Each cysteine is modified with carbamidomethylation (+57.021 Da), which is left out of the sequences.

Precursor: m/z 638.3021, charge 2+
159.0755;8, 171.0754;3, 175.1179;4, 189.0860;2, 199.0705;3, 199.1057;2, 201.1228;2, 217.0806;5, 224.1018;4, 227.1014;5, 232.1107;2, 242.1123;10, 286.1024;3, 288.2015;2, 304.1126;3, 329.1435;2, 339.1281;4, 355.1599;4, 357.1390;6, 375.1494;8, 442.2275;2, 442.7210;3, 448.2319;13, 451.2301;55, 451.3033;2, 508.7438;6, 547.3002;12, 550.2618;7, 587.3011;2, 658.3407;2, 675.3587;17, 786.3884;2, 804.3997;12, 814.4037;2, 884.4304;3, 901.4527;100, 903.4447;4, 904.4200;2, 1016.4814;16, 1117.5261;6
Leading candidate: ASTDPEQVCIR [almost certain]
Modified residues: only the fixed ones; Precursor error: -2.2 ppm; Explained intensity: 93%; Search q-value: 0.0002; Observed mass: 1274.590 Da
Annotated peaks:
175.1179 y(1)
288.2015 y(2)
448.2319 y(3)
547.3002 y(4)
675.3587 y(5)
804.3997 y(6)
901.4527 y(7)
451.2301 y(7) 2+
1016.4814 y(8)
508.7438 y(8) 2+
1117.5261 y(9)
159.0755 b(2)
375.1494 b(4)
786.3884 y(6)-H2O
884.4304 y(7)-NH3
442.2275 y(7)-H2O 2+
442.7210 y(7)-NH3 2+
550.2618 y(9)-H2O 2+
242.1123 b(3)-H2O
357.1390 b(4)-H2O
171.0754 internal ST-H2O
189.0860 internal ST
199.0705 internal TD-H2O
199.1057 internal PE-CO
217.0806 internal TD
227.1014 internal PE
286.1024 internal STD-H2O
304.1126 internal STD
355.1599 internal PEQ

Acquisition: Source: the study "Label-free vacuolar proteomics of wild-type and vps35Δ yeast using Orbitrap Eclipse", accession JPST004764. Species of origin: Saccharomyces cerevisiae. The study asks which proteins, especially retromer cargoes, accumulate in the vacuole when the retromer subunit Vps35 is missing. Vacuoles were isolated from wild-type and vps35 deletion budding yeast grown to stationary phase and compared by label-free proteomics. Vacuole isolation from stationary-phase cells; digestion with the Preomics iST kit; label-free DDA on an Orbitrap Eclipse with FAIMS (-45/-65 V); Proteome Discoverer search against UniProt yeast, 1% FDR. Sample details: strain: BY4741; material: isolated vacuoles; genotype: vps35 deletion; time: stationary phase. Proteolytic enzyme: trypsin. The spectra come from Orbitrap Eclipse, and fragmentation was by HCD.